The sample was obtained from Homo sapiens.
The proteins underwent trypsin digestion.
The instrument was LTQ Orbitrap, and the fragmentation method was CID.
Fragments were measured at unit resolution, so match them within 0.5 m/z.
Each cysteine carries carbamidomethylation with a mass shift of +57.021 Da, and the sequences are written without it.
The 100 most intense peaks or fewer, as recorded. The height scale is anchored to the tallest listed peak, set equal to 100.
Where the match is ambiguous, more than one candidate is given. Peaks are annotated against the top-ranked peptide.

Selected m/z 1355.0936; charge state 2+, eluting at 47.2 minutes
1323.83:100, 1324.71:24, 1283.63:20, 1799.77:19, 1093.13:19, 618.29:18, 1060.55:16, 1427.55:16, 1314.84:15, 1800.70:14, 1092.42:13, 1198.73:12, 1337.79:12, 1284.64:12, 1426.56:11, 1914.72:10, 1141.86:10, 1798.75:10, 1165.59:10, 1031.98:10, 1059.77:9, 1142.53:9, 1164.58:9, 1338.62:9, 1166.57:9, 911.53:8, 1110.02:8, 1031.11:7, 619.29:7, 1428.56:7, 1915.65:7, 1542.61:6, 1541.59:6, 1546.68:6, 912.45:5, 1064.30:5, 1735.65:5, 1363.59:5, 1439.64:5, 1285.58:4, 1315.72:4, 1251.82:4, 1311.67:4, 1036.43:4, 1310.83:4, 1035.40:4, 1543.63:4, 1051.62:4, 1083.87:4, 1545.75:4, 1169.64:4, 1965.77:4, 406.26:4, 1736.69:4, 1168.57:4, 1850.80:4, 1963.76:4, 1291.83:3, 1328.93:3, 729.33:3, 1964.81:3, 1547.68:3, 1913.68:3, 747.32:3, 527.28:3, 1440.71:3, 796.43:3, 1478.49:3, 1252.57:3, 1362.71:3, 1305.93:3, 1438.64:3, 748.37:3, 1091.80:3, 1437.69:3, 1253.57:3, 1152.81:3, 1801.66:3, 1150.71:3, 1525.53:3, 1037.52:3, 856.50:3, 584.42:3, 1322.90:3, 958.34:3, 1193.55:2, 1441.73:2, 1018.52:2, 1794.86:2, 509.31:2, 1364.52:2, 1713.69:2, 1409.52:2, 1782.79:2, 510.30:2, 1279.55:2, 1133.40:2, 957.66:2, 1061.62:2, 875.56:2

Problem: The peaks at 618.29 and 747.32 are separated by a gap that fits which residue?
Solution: With a residue mass of 129.04, glutamate (E) matches the gap of 129.03.

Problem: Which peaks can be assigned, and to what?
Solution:
| m/z | ion |
|---|---|
| 1283.63 | b14 |
| 618.29 | y5 |
| 1092.42 | y19²⁺ |
| 1284.64 | b14 iso1 |
| 1426.56 | y11 |
| 1141.86 | y20²⁺ |
| 1798.75 | y15 |
| 1164.58 | y9 |
| 911.53 | b10 |
| 619.29 | y5 iso1 |
| 1542.61 | y12 iso1 |
| 1541.59 | y12 |
| 912.45 | b10 iso1 |
| 1035.40 | y8 |
| 1051.62 | b12-H2O |
| 1545.75 | b16 |
| 406.26 | y3 |
| 1168.57 | b13 |
| 729.33 | y6-H2O |
| 1913.68 | y16 |
| 747.32 | y6 |
| 527.28 | b6 |
| 796.43 | b9 |
| 856.50 | y14²⁺ |
| 584.42 | b7 |
| 1018.52 | y8-NH3 |
| 509.31 | b6-H2O |
| 1409.52 | y11-NH3 |
| 1279.55 | y10 |
| 875.56 | y7 |

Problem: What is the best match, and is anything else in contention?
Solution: GSGIIVGPDDSAVDM(ox)DECKEPDVCK
Confidence in the match: 0.99

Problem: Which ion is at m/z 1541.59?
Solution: The peak at m/z 1541.59 comes from y12, that is, the last 12 residues (DMDECKEPDVCK), charge 1+.

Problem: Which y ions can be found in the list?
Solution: y3, y5, y6, y7, y8, y9, y10, y11, y12, y14, y15, y16, y19 and y20.

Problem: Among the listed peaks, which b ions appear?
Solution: b6, b7, b9, b10, b13, b14 and b16.